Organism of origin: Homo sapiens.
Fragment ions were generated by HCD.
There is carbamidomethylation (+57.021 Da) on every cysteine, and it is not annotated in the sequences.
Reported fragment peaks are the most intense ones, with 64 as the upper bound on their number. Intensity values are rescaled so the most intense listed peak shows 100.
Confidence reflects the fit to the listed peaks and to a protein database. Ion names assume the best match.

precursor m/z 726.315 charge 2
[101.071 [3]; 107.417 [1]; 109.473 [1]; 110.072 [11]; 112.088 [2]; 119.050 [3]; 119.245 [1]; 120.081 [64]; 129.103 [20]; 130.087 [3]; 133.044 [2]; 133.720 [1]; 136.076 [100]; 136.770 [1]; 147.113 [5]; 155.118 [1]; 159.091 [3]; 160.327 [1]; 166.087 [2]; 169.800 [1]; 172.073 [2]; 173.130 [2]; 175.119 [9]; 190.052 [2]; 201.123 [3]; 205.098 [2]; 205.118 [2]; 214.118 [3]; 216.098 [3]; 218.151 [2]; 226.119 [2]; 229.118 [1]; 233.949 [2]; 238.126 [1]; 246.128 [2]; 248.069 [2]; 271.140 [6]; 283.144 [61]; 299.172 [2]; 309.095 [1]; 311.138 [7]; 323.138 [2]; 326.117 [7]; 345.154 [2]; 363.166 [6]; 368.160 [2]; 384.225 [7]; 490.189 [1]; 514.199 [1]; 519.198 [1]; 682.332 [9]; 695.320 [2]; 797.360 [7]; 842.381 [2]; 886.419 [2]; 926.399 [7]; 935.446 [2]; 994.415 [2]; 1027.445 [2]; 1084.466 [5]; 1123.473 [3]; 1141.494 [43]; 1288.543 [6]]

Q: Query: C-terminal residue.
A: Phenylalanine [F].

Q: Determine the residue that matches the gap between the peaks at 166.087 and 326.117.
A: Gap 160.030: cysteine (C) with carbamidomethylation, residue mass 160.031.

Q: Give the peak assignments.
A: R-NH3 immonium at 112.09 | F immonium at 120.08 | C(cam) immonium at 133.04 | Y immonium at 136.08 | y1 at 166.09 | int LS-CO at 173.13 | int LS at 201.12 | int FG at 205.10 | int GGT at 216.10 | int SC at 248.07 | a2 at 283.14 | b2 at 311.14 | y2 at 326.12 | int FGGT at 363.17 | b3 at 368.16 | y5 at 682.33 | y6 at 797.36 | b8 at 926.40 | y8 at 1027.45 | y9 at 1084.47 | y10-H2O at 1123.47 | y10 at 1141.49

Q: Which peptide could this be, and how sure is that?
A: YFGGTEDRLSCF 99%

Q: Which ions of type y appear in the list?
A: y1, y2, y5, y6, y8, y9 and y10.

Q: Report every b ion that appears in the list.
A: b2, b3 and b8.